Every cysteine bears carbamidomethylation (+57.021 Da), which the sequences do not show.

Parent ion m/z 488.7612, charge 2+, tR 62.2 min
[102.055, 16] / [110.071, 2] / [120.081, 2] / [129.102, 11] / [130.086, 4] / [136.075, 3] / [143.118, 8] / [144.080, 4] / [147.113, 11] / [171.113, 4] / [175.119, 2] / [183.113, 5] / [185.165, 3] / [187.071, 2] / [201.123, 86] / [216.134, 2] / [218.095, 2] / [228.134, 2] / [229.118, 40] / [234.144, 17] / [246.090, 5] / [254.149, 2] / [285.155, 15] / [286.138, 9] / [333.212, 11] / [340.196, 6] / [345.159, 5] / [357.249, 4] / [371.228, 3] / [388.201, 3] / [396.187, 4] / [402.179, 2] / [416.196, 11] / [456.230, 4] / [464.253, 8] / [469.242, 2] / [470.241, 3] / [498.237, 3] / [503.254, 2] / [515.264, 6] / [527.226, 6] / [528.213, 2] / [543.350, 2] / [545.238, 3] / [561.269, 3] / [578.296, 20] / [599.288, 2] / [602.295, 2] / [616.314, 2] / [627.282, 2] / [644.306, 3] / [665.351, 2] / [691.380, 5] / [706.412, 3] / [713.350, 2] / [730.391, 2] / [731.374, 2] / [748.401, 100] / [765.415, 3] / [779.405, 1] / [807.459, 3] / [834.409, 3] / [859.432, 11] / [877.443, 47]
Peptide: VEGINMVSK (confident)
Elemental formula: C41H73N11O14S
Theoretical neutral mass: 975.5059 Da
Precursor mass error: +2.0 ppm
Intensity explained: 83%
Neutral mass: 975.508 Da
Ion assignments: 102.055 Imm-E | 129.102 y1-H2O | 130.086 y1-NH3 | 143.118 internal-GI-CO | 147.113 y1 | 171.113 internal-GI | 187.071 internal-EG | 201.123 a2 | 216.134 y2-H2O | 218.095 internal-NM-CO | 228.134 internal-IN | 229.118 b2 | 234.144 y2 | 246.090 internal-NM | 285.155 internal-GIN | 286.138 b3 | 333.212 y3 | 345.159 internal-NMV | 416.196 internal-GINM | 464.253 y4 | 561.269 y5-NH3 | 578.296 y5 | 616.314 a6 | 627.282 b6-NH3 | 644.306 b6 | 691.380 y6 | 730.391 y7-H2O | 731.374 y7-NH3 | 748.401 y7 | 859.432 y8-H2O | 877.443 y8

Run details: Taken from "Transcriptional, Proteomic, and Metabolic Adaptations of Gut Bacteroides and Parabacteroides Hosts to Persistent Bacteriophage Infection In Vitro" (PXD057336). Cleaved with trypsin. The fragmentation method was HCD, and the measurements were made on Orbitrap Exploris 480.